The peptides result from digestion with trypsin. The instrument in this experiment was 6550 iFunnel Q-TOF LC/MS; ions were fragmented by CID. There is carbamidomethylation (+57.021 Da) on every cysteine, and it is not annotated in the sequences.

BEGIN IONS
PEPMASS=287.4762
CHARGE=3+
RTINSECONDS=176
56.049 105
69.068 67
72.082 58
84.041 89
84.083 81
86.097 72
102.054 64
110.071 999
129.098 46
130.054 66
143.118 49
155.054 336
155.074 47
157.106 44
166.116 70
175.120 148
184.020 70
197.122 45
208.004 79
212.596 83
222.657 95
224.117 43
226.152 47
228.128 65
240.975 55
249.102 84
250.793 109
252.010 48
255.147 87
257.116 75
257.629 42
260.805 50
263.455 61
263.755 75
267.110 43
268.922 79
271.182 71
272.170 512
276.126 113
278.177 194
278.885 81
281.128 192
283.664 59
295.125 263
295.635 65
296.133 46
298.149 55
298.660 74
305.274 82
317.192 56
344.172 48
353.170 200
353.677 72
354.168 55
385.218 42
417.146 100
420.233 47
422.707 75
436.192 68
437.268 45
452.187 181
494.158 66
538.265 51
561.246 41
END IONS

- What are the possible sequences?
  1. HQGEHPR (confidence 0.98)

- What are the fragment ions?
  110.07 = H immonium | 272.17 = y2 | 295.13 = b5(2+) | 353.17 = y6-18(2+) | 452.19 = b4 | 175.12 = y1 | 255.15 = y2-17 | 249.10 = b2-17 | 102.05 = E immonium | 298.15 = y5(2+) | 538.27 = y4 | 157.11 = y1-18

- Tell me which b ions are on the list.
  b4 and b5.

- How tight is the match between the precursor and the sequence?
  Error +2.2 ppm vs. calculated m/z 287.4756.

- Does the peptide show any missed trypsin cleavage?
  No missed sites.

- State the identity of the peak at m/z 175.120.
  For m/z 175.120, the assignment is y1: the last residue (R), charge 1+.